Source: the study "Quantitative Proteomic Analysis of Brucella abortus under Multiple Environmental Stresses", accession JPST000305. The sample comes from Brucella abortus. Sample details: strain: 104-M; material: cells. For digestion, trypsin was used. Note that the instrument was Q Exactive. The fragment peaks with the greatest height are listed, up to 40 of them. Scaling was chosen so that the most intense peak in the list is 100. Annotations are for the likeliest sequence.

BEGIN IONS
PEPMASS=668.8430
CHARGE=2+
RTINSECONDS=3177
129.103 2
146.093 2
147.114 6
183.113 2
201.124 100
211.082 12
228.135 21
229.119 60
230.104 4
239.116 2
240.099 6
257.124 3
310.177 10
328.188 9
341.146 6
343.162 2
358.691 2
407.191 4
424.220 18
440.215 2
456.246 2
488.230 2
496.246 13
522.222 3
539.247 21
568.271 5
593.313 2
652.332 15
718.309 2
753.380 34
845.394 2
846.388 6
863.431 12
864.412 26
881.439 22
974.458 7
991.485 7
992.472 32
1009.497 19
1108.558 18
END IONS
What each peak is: y1 +K 147.114, y2 +Y 310.177, y3 +N 424.220, y4 +D 539.247, y5 +L 652.332, y6 +T 753.380, y7 +Q 881.439, y8 +Q 1009.497, y9 +V 1108.558, b2 +DI 229.119, b3 +V 328.188, b4 +Q 456.246, y1-H2O 129.103, y3-NH3 407.191, y4-NH3 522.222, y7-H2O 863.431, y7-NH3 864.412, y8-H2O 991.485, y8-NH3 992.472, y8-H2O^2+ 496.246, a2 201.124, int. VQ 228.135, int. QQ 257.124, int. LDN 343.162
Peptide call: DIVQQTLDNYK
Probability: 99%
Calculated monoisotopic mass: 1335.6670 Da
Explained intensity: 88%
Bond coverage: 9 of 10
From protein: Protein HflK (hlfK, Q57CB1)
Protein positions: 221-231
Order not shown by the fragments: D1-I2